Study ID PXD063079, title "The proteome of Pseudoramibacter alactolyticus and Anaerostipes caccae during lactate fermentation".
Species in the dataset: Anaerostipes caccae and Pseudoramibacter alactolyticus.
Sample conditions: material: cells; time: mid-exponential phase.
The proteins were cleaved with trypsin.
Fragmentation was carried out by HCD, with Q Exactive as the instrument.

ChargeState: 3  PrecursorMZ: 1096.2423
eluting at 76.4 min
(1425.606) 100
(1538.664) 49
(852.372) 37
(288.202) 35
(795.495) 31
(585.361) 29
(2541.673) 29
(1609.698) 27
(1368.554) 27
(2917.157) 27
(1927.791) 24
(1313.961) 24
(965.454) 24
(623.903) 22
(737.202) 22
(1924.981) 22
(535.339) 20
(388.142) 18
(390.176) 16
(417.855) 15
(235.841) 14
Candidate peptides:
  KIETLPIPVIAAINGFALGGGC[+57.0215]ELSMAC[+57.0215]DIR 90%
Calculated mass: 3285.6924 Da
Precursor error: +3.9 ppm
Explained intensity: 65%
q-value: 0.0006
Order taken from the database: K1-L5, P6-I7, P8-A12, I13-F16, G20-E23, S25-D29, I30-R31
Interpreted peaks:
288.202  y2
852.372  y7
965.454  y8
1368.554  y12
1425.606  y13
1538.664  y14
1609.698  y15
585.361  b5
795.495  b7
623.903  b12²⁺
390.176  int. NGFA